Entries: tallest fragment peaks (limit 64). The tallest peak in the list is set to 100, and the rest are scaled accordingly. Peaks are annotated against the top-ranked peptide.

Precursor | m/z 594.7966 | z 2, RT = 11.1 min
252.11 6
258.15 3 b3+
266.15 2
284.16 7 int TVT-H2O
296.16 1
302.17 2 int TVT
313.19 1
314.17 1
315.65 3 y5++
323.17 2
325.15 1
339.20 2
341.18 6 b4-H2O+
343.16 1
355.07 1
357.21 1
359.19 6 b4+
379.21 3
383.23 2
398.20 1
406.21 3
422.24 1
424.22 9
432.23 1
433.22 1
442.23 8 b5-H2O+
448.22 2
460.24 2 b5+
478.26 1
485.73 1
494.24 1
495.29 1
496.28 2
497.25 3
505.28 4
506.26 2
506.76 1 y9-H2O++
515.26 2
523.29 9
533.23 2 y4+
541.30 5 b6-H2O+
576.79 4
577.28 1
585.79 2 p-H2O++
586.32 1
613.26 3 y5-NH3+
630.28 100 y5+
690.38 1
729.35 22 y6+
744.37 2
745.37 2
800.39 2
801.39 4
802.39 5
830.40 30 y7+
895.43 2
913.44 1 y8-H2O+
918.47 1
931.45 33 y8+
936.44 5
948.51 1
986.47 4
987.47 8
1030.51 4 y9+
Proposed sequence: GTVTTVPNRED
Confidence: 99%
Close rivals: none
Molecular formula: C48H81N15O20
Mass error: +0.4 ppm
Share of listed intensity explained: 68%
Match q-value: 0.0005
Protein match: Small ribosomal subunit protein uS4A (rpsD1, Q1D749)
Position in protein: 182-192
Measured neutral mass: 1187.579 Da
Specificity: one end was not made by the enzyme
Stretches of unproven order: G1-T2, N8-D11

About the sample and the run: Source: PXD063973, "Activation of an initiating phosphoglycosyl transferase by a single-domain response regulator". The biological source of the sample is Myxococcus xanthus DK 1622. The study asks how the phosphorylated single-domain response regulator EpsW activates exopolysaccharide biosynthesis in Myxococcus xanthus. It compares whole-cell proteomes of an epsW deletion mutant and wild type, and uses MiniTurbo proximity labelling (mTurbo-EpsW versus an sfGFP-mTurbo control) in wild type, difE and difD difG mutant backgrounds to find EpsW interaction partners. Experimental condition: strain: DK1622 background; material: cells. The proteins underwent trypsin digestion. The peptide ions were fragmented by HCD; the mass spectrometer was Orbitrap Exploris 480.